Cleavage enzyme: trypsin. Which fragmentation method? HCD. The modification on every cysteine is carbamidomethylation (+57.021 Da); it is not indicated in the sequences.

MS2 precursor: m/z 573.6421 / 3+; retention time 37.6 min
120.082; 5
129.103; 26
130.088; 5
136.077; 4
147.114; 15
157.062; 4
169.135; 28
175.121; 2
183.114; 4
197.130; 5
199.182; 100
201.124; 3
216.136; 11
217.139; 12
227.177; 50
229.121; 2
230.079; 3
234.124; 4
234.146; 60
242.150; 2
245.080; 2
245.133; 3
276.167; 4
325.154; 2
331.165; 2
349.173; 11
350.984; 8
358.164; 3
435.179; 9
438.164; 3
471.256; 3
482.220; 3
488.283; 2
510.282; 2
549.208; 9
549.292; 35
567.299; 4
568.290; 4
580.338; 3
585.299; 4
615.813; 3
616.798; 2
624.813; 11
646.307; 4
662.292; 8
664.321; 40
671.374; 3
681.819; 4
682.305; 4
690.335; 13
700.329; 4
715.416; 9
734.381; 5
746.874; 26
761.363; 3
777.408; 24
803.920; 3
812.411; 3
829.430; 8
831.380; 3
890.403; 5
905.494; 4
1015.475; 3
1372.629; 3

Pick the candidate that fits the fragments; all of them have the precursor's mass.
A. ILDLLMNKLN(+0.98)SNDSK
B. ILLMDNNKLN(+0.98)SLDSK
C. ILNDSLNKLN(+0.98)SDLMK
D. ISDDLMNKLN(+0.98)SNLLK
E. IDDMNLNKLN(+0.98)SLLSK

B fits best.

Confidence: near certain
Assignments: 147.114 y1; 234.146 y2; 349.173 y3; 549.292 y5; 664.321 y6; 777.408 y7; 905.494 y8; 510.282 y9^2; 567.299 y10^2; 624.813 y11^2; 690.335 y12^2; 746.874 y13^2; 227.177 b2; 129.103 y1-H2O; 130.088 y1-NH3; 216.136 y2-H2O; 331.165 y3-H2O; 646.307 y6-H2O; 615.813 y11-H2O^2; 681.819 y12-NH3^2; 734.381 b13-H2O^2; 199.182 a2; 183.114 int. SL-H2O; 201.124 int. SL; 217.139 int. LM-CO; 229.121 int. LN(+0.98); 230.079 int. DN; 245.133 int. LM